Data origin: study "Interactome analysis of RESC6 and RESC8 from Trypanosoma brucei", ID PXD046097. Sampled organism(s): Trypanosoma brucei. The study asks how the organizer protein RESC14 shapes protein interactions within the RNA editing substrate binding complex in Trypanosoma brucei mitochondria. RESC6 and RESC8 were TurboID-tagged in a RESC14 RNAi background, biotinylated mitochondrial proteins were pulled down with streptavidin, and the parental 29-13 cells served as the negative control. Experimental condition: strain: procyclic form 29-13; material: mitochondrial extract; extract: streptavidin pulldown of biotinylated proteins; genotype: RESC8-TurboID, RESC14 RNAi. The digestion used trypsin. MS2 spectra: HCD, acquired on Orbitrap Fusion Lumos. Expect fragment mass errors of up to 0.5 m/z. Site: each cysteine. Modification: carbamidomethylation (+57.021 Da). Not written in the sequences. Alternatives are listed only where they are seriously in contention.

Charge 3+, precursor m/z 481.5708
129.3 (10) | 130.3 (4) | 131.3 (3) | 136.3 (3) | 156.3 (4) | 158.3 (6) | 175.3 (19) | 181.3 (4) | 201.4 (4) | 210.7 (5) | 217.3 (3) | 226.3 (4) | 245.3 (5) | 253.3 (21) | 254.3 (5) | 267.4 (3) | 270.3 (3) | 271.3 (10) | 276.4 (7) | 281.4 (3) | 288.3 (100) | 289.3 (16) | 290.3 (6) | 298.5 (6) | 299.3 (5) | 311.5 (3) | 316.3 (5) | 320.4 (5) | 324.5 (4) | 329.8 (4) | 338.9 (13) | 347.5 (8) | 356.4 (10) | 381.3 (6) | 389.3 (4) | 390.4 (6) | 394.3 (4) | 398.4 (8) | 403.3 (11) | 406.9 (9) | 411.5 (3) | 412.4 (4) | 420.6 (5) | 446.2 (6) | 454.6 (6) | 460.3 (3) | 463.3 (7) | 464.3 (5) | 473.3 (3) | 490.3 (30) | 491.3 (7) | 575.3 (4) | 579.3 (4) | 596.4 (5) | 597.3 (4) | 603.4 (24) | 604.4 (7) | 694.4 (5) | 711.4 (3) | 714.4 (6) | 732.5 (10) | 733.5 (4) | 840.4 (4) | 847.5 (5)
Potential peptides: {"HDKTNDELSDLR": 0.99}
Mods: none
Elemental formula: C58H95N19O24
Calculated monoisotopic mass: 1441.6797 Da
Matched intensity: 55%
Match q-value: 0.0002
Fragment annotation: 175.3 -> y1; 253.3 -> b2; 270.3 -> y2-H2O; 271.3 -> y2-NH3; 288.3 -> y2; 347.5 -> b6-H2O^2 or b9^3; 356.4 -> b6^2; 381.3 -> b3; 403.3 -> y3; 490.3 -> y4; 491.3 -> y4 M+1; 579.3 -> b5-NH3; 596.4 -> b5; 603.4 -> y5; 604.4 -> y5 M+1; 711.4 -> b6; 732.5 -> y6; 733.5 -> y6 M+1; 840.4 -> b7; 847.5 -> y7